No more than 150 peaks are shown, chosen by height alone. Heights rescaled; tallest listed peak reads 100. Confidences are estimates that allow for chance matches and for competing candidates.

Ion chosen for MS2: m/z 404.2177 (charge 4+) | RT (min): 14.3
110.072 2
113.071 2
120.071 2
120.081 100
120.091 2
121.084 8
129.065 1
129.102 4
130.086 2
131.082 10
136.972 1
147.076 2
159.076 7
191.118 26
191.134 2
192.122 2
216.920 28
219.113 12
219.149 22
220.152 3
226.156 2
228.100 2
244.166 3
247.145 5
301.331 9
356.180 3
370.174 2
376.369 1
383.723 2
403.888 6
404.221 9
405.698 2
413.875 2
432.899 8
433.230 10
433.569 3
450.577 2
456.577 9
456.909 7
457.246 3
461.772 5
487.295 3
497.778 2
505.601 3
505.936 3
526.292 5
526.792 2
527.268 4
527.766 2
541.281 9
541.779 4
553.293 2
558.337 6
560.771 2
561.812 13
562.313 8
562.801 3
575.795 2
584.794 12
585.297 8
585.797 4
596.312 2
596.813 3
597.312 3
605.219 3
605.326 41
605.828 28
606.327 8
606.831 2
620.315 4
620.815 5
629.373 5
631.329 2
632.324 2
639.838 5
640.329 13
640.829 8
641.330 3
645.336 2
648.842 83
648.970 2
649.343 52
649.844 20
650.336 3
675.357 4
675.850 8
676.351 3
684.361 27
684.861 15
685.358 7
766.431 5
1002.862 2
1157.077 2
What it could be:
  VFASSAERHAASRPK | secure
Modifications: none | Calculated monoisotopic mass: 1612.8434 Da | Precursor mass error: -1.0 ppm | Bonds covered: 12 of 14 | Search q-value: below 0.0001
Ion assignments: y2 244.166, y4 487.295, y5 558.337, y6 629.373, y7 766.431, y7²⁺ 383.723, y8²⁺ 461.772, y9²⁺ 526.292, y10²⁺ 561.812, y11²⁺ 605.326, y12²⁺ 648.842, y12³⁺ 432.899, y13²⁺ 684.361, y13³⁺ 456.577, y14³⁺ 505.601, b2 247.145, y1-H2O 129.102, y1-NH3 130.086, y2-H2O 226.156, y10-NH3²⁺ 553.293, y11-NH3²⁺ 596.813, y12-H2O²⁺ 639.838, y12-NH3²⁺ 640.329, y13-H2O²⁺ 675.357, y13-NH3²⁺ 675.850, a2 219.149, precursor⁴⁺ 404.221, internal-AS-CO 131.082, internal-AS 159.076, internal-FA-CO 191.118, internal-FA 219.113, imm H 110.072, imm F 120.081, imm F 13C 121.084, internal-FA-CO 13C 192.122, a2 13C 220.152, y12³⁺ 13C 433.230, y12³⁺ 13C2 433.569, y13³⁺ 13C 456.909, y13³⁺ 13C2 457.246, y14³⁺ 13C 505.936, y9²⁺ 13C 526.792, y10²⁺ 13C 562.313, y11-NH3²⁺ 13C 597.312, y11²⁺ 13C 605.828, y11²⁺ 13C2 606.327, y11²⁺ 13C3 606.831, y12-NH3²⁺ 13C 640.829, y12-NH3²⁺ 13C2 641.330, y12²⁺ 13C 649.343, y12²⁺ 13C2 649.844, y13-NH3²⁺ 13C 676.351, y13²⁺ 13C 684.861, y13²⁺ 13C2 685.358

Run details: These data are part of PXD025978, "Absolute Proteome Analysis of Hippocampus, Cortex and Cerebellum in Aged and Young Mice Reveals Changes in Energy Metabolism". Sample organism: Mus musculus. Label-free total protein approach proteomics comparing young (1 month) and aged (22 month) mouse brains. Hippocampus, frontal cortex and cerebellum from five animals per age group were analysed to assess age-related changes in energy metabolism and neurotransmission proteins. The sample: strain: C57BL/10J; extract: SDS lysate, MED FASP LysC and trypsin digest. The protein sample was treated with trypsin for digestion. The measurements used Q Exactive HF as the mass spectrometer and HCD for fragmentation.